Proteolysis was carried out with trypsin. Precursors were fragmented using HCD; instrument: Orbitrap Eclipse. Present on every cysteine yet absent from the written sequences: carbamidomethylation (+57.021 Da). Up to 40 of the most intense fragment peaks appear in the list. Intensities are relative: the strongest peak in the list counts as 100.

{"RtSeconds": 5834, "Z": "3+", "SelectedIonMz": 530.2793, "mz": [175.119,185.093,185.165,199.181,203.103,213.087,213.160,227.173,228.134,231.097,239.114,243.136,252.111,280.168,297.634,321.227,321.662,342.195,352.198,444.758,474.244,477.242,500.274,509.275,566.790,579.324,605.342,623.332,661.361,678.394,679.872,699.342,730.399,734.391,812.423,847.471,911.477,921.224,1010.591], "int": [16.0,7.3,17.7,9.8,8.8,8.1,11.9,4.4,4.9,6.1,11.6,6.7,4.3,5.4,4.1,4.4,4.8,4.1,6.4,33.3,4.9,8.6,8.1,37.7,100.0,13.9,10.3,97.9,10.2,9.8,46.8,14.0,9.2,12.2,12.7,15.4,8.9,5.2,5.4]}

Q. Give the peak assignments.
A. [(175.119, "y1"), (661.361, "y5"), (444.758, "y7²⁺"), (509.275, "y8²⁺"), (566.790, "y9²⁺"), (623.332, "y10²⁺"), (679.872, "y11²⁺"), (730.399, "y12²⁺"), (231.097, "b2"), (500.274, "y8-H2O²⁺"), (213.087, "b2-H2O"), (699.342, "b12-NH3²⁺"), (203.103, "a2"), (199.181, "int LL-CO"), (227.173, "int LL")]

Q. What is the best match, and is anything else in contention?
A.
1) ETLLDEARPLFER, very high, 99%

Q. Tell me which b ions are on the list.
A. b2.

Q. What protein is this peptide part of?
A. Deoxyhypusine hydroxylase (DOHH, G3HSJ6), residues 226 to 238; number of other genes with the same peptide: 1.

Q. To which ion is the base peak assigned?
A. The signal at m/z 566.790 is annotated y9²⁺: the last 9 residues (DEARPLFER), charge 2+.

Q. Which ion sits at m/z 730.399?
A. m/z 730.399 is labelled y12²⁺, which refers to the last 12 residues (TLLDEARPLFER), charge 2+.